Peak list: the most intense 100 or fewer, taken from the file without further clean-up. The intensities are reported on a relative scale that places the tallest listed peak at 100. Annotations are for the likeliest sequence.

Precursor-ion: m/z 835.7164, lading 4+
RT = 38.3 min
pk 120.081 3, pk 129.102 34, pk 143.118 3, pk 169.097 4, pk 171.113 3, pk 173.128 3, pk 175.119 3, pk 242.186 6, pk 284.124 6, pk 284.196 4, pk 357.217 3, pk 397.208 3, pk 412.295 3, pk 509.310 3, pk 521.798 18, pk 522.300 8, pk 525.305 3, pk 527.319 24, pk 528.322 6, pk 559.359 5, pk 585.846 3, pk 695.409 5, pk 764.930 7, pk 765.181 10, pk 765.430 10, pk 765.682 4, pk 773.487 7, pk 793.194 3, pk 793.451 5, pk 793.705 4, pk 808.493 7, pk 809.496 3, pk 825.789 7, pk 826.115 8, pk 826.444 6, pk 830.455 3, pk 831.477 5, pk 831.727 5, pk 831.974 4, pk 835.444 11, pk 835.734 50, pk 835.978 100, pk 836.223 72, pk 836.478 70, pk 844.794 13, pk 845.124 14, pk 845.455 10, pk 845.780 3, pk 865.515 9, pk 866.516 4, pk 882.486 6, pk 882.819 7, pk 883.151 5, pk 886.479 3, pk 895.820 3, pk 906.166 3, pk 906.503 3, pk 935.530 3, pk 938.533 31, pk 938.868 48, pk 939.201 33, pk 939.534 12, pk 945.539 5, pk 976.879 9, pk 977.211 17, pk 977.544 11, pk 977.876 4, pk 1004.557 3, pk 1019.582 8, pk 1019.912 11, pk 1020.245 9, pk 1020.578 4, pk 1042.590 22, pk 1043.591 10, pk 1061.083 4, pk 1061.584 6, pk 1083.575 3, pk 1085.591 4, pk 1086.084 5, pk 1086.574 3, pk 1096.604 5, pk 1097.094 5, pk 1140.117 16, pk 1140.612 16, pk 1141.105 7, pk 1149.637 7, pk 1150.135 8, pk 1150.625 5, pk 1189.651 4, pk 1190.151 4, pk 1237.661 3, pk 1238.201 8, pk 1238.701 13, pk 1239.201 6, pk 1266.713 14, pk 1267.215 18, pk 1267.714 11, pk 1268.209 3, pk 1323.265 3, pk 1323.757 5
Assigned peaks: y(1) +R at 175.12, y(5) at 559.36, y(7) +TI at 773.49, y(9) +GD at 945.54, y(10) +P at 1042.59, y(10)(2+) at 521.80, y(11)(2+) +K at 585.85, y(19)(2+) at 1061.08, y(20)(2+) +A at 1096.60, y(21)(2+) +S at 1140.12, y(22)(2+) +V at 1189.65, y(23)(3+) +P at 825.79, y(24)(3+) +G at 844.79, y(25)(3+) +L at 882.49, y(26)(3+) +A at 906.17, y(30)(4+) at 793.19, b(2) +GL at 171.11, b(3) +I at 284.20, b(4) +K at 412.30, b(5) +D at 527.32, b(7) +PA at 695.41, b(8) +L at 808.49, b(9) +G at 865.52, b(21)(2+) at 1085.59, b(22)(2+) +K at 1149.64, b(5)-18 at 509.31, a(2) at 143.12, int. PA at 169.10, int. IK at 242.19, int. DPA at 284.12, int. DPAL at 397.21, immonium F at 120.08, y(10)(2+) M+1 at 522.30, b(5) M+1 at 528.32, y(30)(4+) M+1 at 793.45, y(30)(4+) M+2 at 793.71, b(8) M+1 at 809.50, y(24)(3+) M+1 at 845.12, y(24)(3+) M+2 at 845.46, b(9) M+1 at 866.52, y(25)(3+) M+1 at 882.82, y(25)(3+) M+2 at 883.15, y(26)(3+) M+1 at 906.50, y(10) M+1 at 1043.59, y(19)(2+) M+1 at 1061.58, b(21)(2+) M+1 at 1086.08, y(21)(2+) M+1 at 1140.61, y(21)(2+) M+2 at 1141.11, b(22)(2+) M+1 at 1150.14, y(22)(2+) M+1 at 1190.15
Best candidate: GLIKDPALGPVSANFLFRDSAKPGDTITLGIR
P(correct): 0.99
Molecular formula: C151H247N41O44
Theoretical neutral mass: 3338.8351 Da
Matched intensity: 32%
From protein: Trypsin-like protein serine protease typically periplasmic contain C-terminal PDZ domain-like protein (Amuc_0670, B2UPX2)
Species: Akkermansia muciniphila
Measured neutral mass: 3338.836 Da

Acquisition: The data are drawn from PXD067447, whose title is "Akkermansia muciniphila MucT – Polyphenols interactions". Species of origin: Akkermansia muciniphila ATCC BAA-835. Experimental condition: strain: MucT (ATCC BAA-835); material: cells; medium: basal medium; treatment: vehicle control; time: 21 h. Protease used: trypsin. How were the spectra acquired? On Orbitrap Exploris 480, using HCD.